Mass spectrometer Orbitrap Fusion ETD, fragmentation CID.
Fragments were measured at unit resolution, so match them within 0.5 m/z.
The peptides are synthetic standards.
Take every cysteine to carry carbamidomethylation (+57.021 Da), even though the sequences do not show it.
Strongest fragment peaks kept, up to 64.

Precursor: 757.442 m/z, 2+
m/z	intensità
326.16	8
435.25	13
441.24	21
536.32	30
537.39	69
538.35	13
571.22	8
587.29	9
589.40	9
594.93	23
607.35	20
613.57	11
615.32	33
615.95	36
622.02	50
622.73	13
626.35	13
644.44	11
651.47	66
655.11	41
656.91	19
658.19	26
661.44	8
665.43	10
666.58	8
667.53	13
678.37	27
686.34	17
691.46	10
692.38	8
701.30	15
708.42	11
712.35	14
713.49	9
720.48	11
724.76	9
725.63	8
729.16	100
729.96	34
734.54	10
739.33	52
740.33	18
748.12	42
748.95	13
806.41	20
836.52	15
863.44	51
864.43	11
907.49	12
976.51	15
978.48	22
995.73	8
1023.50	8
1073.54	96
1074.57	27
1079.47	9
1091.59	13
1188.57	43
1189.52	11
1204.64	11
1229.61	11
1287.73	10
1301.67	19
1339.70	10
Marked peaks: 435.25 y3; 536.32 y4; 607.35 y5; 678.37 y6; 806.41 y7; 863.44 y8; 976.51 y9; 1073.54 y10; 537.39 y10++; 1188.57 y11; 594.93 y11++; 1301.67 y12; 326.16 b3; 441.24 b4; 708.42 b7; 836.52 b8; 907.49 b9; 978.48 b10; 1079.47 b11; 1339.70 b13; 651.47 y12++ or b6; 748.12 precursor-H2O++; 864.43 y8 isotope; 1074.57 y10 isotope; 1189.52 y11 isotope
Peptide: LVIDPLGQAATFLR
Est. probability: 99%
Formula: C70H116N18O19
Bond coverage: 11 of 13
Stretches of unproven order: L1-V2, F12-L13